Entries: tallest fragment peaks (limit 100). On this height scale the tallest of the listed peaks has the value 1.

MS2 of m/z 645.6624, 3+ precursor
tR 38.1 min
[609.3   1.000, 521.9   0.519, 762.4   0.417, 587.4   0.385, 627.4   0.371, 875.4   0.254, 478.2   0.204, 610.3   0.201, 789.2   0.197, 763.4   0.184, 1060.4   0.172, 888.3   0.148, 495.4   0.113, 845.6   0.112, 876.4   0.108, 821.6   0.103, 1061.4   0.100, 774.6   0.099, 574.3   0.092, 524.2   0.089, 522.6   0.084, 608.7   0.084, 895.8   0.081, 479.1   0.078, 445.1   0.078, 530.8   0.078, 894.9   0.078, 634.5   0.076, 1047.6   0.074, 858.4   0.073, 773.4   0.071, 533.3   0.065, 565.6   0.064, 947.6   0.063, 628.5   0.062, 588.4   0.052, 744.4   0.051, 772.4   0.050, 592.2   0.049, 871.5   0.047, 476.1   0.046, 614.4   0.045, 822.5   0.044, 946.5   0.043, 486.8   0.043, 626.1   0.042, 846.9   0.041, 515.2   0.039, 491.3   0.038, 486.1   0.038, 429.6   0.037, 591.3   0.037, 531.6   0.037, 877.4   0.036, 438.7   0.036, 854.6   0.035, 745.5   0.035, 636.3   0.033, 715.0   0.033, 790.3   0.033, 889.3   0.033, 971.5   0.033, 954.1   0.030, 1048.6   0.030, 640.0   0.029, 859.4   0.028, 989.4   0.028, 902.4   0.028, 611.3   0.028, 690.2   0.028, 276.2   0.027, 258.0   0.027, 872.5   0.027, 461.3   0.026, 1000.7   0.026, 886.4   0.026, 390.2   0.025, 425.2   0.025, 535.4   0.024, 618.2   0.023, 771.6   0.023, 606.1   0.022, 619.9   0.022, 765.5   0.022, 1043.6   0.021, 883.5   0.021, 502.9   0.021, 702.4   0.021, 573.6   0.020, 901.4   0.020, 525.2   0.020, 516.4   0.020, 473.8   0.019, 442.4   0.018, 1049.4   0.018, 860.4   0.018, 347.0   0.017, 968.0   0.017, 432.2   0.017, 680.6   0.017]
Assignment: LNAEDFVVTALNDGSLEK
ID confidence: 0.99
Modified residues: none | Precursor mass error: +1.1 ppm | Explained intensity: 40% | Cleavages seen: 7 of 17 | Observed mass: 1933.965 Da | Stretches of unproven order: L1-F6, N12-G14, S15-K18
Matched peaks: y4 at 476.1, y7 at 762.4, y8 at 875.4, y9 at 946.5, y10^2 at 524.2, y11^2 at 574.3, b6 at 690.2, b7 at 789.2, b8 at 888.3, b9 at 989.4, b9^2 at 495.4, b10 at 1060.4, b11^2 at 587.4, y8-NH3 at 858.4, y16-H2O^2 at 845.6, b10-H2O^2 at 521.9, y7 13C at 763.4, b7 13C at 790.3, y8-NH3 13C at 859.4, y8 13C at 876.4, b8 13C at 889.3, b10 13C at 1061.4

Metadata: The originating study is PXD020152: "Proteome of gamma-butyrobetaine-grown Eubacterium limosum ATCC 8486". The biological source of the sample is Eubacterium limosum. Conditions of this sample: strain: ATCC 8486; genome: CP019962.1; material: cells; treatment: gamma-butyrobetaine as growth substrate; dose: 50 mM; medium: defined anaerobic low salt medium. Protease: trypsin. Measurements were performed with Orbitrap Fusion as the instrument. The fragment scans are low resolution (about ±0.5 m/z).